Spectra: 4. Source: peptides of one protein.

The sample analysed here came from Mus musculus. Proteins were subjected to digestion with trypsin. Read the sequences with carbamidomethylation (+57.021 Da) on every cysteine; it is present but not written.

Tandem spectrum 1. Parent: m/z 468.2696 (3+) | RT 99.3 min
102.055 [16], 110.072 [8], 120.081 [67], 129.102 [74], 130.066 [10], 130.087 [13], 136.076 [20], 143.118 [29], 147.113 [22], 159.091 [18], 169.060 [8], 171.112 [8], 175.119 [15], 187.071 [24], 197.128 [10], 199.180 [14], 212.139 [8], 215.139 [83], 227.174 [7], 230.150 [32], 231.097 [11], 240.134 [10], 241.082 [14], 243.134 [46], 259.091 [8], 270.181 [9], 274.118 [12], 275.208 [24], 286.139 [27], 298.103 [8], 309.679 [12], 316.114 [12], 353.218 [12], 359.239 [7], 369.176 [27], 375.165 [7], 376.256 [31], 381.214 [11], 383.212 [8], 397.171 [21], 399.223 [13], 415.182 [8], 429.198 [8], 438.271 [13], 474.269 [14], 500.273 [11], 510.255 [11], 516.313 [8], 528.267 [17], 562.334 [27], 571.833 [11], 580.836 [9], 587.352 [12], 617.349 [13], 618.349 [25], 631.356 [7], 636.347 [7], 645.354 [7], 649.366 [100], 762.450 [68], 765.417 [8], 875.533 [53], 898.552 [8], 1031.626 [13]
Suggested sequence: LEEGVLLSWTKK [0.99]
Labelled peaks:
102.055 [16] <Imm-E>, 110.072 [8] <unknown>, 120.081 [67] <unknown>, 129.102 [74] <y1-H2O>, 130.066 [10] <unknown>, 130.087 [13] <y1-NH3>, 136.076 [20] <unknown>, 143.118 [29] <unknown>, 147.113 [22] <y1>, 159.091 [18] <Imm-W>, 169.060 [8] <internal-EG-H2O>, 171.112 [8] <unknown>, 175.119 [15] <unknown>, 187.071 [24] <internal-EG>, 197.128 [10] <unknown>, 199.180 [14] <internal-LL-CO>, 212.139 [8] <internal-TK-H2O>, 215.139 [83] <a2>, 227.174 [7] <internal-LL>, 230.150 [32] <internal-TK>, 231.097 [11] <internal-EE-CO>, 240.134 [10] <unknown>, 241.082 [14] <internal-EE-H2O>, 243.134 [46] <b2>, 259.091 [8] <internal-EE>, 270.181 [9] <internal-GVL>, 274.118 [12] <internal-SW>, 275.208 [24] <y2>, 286.139 [27] <internal-EGV>, 298.103 [8] <internal-EEG-H2O>, 309.679 [12] <unknown>, 316.114 [12] <internal-EEG>, 353.218 [12] <unknown>, 359.239 [7] <unknown>, 369.176 [27] <unknown>, 375.165 [7] <internal-SWT>, 376.256 [31] <y3>, 381.214 [11] <unknown>, 383.212 [8] <unknown>, 397.171 [21] <unknown>, 399.223 [13] <internal-EGVL>, 415.182 [8] <internal-EEGV>, 429.198 [8] <b4>, 438.271 [13] <y7 2+>, 474.269 [14] <unknown>, 500.273 [11] <a5>, 510.255 [11] <b5-H2O>, 516.313 [8] <y9 2+>, 528.267 [17] <b5>, 562.334 [27] <y4>, 571.833 [11] <y10-H2O 2+>, 580.836 [9] <y10 2+>, 587.352 [12] <unknown>, 617.349 [13] <unknown>, 618.349 [25] <unknown>, 631.356 [7] <y5-H2O>, 636.347 [7] <y11-H2O 2+>, 645.354 [7] <y11 2+>, 649.366 [100] <y5>, 762.450 [68] <y6>, 765.417 [8] <unknown>, 875.533 [53] <y7>, 898.552 [8] <unknown>, 1031.626 [13] <y9>

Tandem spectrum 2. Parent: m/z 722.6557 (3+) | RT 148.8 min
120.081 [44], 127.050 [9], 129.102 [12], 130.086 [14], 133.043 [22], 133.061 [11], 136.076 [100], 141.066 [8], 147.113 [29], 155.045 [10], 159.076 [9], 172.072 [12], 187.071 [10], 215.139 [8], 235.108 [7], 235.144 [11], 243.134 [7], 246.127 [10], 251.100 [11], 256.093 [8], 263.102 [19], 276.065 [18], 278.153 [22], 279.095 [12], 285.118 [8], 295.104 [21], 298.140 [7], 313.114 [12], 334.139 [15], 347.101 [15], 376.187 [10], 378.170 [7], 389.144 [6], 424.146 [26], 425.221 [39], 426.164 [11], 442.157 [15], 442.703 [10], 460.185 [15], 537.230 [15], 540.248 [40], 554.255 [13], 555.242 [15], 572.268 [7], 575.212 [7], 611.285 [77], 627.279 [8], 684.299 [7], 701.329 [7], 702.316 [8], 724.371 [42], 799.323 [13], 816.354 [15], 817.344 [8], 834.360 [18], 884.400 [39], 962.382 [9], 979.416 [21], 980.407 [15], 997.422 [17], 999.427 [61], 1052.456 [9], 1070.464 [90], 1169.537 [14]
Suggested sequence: GNGTELFDYVADCLADFMK [0.99]
Labelled peaks:
120.081 [44] <Imm-F>, 127.050 [9] <unknown>, 129.102 [12] <y1-H2O>, 130.086 [14] <y1-NH3>, 133.043 [22] <Imm-C(cam)>, 133.061 [11] <unknown>, 136.076 [100] <Imm-Y>, 141.066 [8] <internal-GT-H2O>, 147.113 [29] <y1>, 155.045 [10] <b2-NH3>, 159.076 [9] <internal-GT>, 172.072 [12] <b2>, 187.071 [10] <internal-AD>, 215.139 [8] <internal-EL-CO>, 235.108 [7] <internal-FD-CO>, 235.144 [11] <unknown>, 243.134 [7] <internal-EL>, 246.127 [10] <unknown>, 251.100 [11] <unknown>, 256.093 [8] <unknown>, 263.102 [19] <internal-FD>, 276.065 [18] <internal-DC>, 278.153 [22] <y2>, 279.095 [12] <internal-DY>, 285.118 [8] <unknown>, 295.104 [21] <unknown>, 298.140 [7] <unknown>, 313.114 [12] <b4-NH3>, 334.139 [15] <internal-ADF>, 347.101 [15] <internal-ADC>, 376.187 [10] <internal-LFD>, 378.170 [7] <unknown>, 389.144 [6] <unknown>, 424.146 [26] <unknown>, 425.221 [39] <y3>, 426.164 [11] <internal-FDY>, 442.157 [15] <b5-NH3>, 442.703 [10] <y7 2+>, 460.185 [15] <internal-ADCL>, 537.230 [15] <unknown>, 540.248 [40] <y4>, 554.255 [13] <b6-H2O>, 555.242 [15] <b6-NH3>, 572.268 [7] <b6>, 575.212 [7] <unknown>, 611.285 [77] <y5>, 627.279 [8] <unknown>, 684.299 [7] <unknown>, 701.329 [7] <b7-H2O>, 702.316 [8] <b7-NH3>, 724.371 [42] <y6>, 799.323 [13] <unknown>, 816.354 [15] <b8-H2O>, 817.344 [8] <b8-NH3>, 834.360 [18] <b8>, 884.400 [39] <y7>, 962.382 [9] <unknown>, 979.416 [21] <b9-H2O>, 980.407 [15] <b9-NH3>, 997.422 [17] <b9>, 999.427 [61] <y8>, 1052.456 [9] <y9-H2O>, 1070.464 [90] <y9>, 1169.537 [14] <y10>

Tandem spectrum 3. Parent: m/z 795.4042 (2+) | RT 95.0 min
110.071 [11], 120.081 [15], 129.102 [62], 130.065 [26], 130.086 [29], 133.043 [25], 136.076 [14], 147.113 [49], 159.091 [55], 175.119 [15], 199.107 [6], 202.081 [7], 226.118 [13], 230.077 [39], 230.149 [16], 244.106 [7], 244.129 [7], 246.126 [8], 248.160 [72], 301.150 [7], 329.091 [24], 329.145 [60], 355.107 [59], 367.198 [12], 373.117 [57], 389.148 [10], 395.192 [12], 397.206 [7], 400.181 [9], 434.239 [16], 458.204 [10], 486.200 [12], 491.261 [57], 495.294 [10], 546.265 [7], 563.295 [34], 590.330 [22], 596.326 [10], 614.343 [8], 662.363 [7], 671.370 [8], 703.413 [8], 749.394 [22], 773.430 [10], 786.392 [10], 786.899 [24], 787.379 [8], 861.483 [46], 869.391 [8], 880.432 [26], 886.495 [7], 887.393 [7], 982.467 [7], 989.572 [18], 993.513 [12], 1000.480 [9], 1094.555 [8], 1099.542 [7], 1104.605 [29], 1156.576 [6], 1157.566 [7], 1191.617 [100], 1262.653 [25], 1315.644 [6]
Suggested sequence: [Gln->pyro-Glu]-QTCIDKGTLVGWTK [0.99]
Labelled peaks:
110.071 [11] <unknown>, 120.081 [15] <unknown>, 129.102 [62] <y1-H2O>, 130.065 [26] <unknown>, 130.086 [29] <y1-NH3>, 133.043 [25] <Imm-C(cam)>, 136.076 [14] <unknown>, 147.113 [49] <y1>, 159.091 [55] <Imm-W>, 175.119 [15] <unknown>, 199.107 [6] <unknown>, 202.081 [7] <unknown>, 226.118 [13] <unknown>, 230.077 [39] <unknown>, 230.149 [16] <y2-H2O>, 244.106 [7] <internal-GW>, 244.129 [7] <internal-DK>, 246.126 [8] <unknown>, 248.160 [72] <y2>, 301.150 [7] <internal-DKG>, 329.091 [24] <unknown>, 329.145 [60] <unknown>, 355.107 [59] <b3-H2O>, 367.198 [12] <unknown>, 373.117 [57] <b3>, 389.148 [10] <internal-CID>, 395.192 [12] <unknown>, 397.206 [7] <unknown>, 400.181 [9] <unknown>, 434.239 [16] <y3>, 458.204 [10] <a4>, 486.200 [12] <b4>, 491.261 [57] <y4>, 495.294 [10] <y9 2+>, 546.265 [7] <unknown>, 563.295 [34] <unknown>, 590.330 [22] <y5>, 596.326 [10] <unknown>, 614.343 [8] <unknown>, 662.363 [7] <unknown>, 671.370 [8] <unknown>, 703.413 [8] <y6>, 749.394 [22] <unknown>, 773.430 [10] <unknown>, 786.392 [10] <prec-H2O 2+>, 786.899 [24] <unknown>, 787.379 [8] <unknown>, 861.483 [46] <y8>, 869.391 [8] <unknown>, 880.432 [26] <unknown>, 886.495 [7] <unknown>, 887.393 [7] <b8>, 982.467 [7] <b9-H2O>, 989.572 [18] <y9>, 993.513 [12] <unknown>, 1000.480 [9] <b9>, 1094.555 [8] <unknown>, 1099.542 [7] <b10>, 1104.605 [29] <y10>, 1156.576 [6] <b11>, 1157.566 [7] <unknown>, 1191.617 [100] <unknown>, 1262.653 [25] <unknown>, 1315.644 [6] <unknown>

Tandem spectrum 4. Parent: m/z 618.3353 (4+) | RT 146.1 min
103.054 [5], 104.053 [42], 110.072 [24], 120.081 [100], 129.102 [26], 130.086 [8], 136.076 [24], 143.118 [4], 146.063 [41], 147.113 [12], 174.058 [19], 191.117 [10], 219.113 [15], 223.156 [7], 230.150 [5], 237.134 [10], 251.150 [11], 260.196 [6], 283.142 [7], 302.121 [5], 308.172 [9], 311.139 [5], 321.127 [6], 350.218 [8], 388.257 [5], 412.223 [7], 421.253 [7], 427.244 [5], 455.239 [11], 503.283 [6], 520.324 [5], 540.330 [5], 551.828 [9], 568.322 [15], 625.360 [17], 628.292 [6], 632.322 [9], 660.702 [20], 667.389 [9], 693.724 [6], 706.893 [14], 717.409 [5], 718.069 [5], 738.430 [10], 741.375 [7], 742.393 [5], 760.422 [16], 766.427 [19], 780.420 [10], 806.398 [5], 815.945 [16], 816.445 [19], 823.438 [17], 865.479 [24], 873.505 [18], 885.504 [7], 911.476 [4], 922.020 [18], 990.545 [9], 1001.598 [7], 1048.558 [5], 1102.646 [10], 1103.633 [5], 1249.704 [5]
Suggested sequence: [Acetyl]-MFAVHLVAFYFTKLKEDQIK [0.99]
Labelled peaks:
103.054 [5] <unknown>, 104.053 [42] <Imm-M>, 110.072 [24] <Imm-H>, 120.081 [100] <Imm-F>, 129.102 [26] <y1-H2O>, 130.086 [8] <y1-NH3>, 136.076 [24] <Imm-Y>, 143.118 [4] <unknown>, 146.063 [41] <a1>, 147.113 [12] <y1>, 174.058 [19] <b1>, 191.117 [10] <internal-FA-CO>, 219.113 [15] <internal-FA>, 223.156 [7] <internal-HL-CO>, 230.150 [5] <internal-TK>, 237.134 [10] <internal-VH>, 251.150 [11] <internal-HL>, 260.196 [6] <y2>, 283.142 [7] <internal-FY-CO>, 302.121 [5] <unknown>, 308.172 [9] <internal-AVH>, 311.139 [5] <internal-FY>, 321.127 [6] <b2>, 350.218 [8] <internal-VHL>, 388.257 [5] <y3>, 412.223 [7] <unknown>, 421.253 [7] <internal-AVHL>, 427.244 [5] <unknown>, 455.239 [11] <internal-FAVH>, 503.283 [6] <y4>, 520.324 [5] <unknown>, 540.330 [5] <unknown>, 551.828 [9] <y9 2+>, 568.322 [15] <unknown>, 625.360 [17] <y10 2+>, 628.292 [6] <b5>, 632.322 [9] <y5>, 660.702 [20] <y16 3+>, 667.389 [9] <unknown>, 693.724 [6] <y17 3+>, 706.893 [14] <y11 2+>, 717.409 [5] <y18 3+>, 718.069 [5] <unknown>, 738.430 [10] <unknown>, 741.375 [7] <b6>, 742.393 [5] <unknown>, 760.422 [16] <y6>, 766.427 [19] <y19 3+>, 780.420 [10] <y12 2+>, 806.398 [5] <unknown>, 815.945 [16] <y13 2+>, 816.445 [19] <y13 2+ iso1>, 823.438 [17] <unknown>, 865.479 [24] <y14 2+>, 873.505 [18] <y7>, 885.504 [7] <unknown>, 911.476 [4] <b8>, 922.020 [18] <y15 2+>, 990.545 [9] <y16 2+>, 1001.598 [7] <y8>, 1048.558 [5] <unknown>, 1102.646 [10] <y9>, 1103.633 [5] <unknown>, 1249.704 [5] <y10>

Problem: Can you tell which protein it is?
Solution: Hexokinase HKDC1 (Hkdc1, Q91W97).

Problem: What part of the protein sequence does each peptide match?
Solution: MFAVHLVAFYFTKLKEDQIK (1-20), GNGTELFDYVADCLADFMK (121-139), LEEGVLLSWTKK (163-174), QTCIDKGTLVGWTK (605-618).

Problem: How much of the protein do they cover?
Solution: The peptides include 65 of the 915 residues of the protein (7%).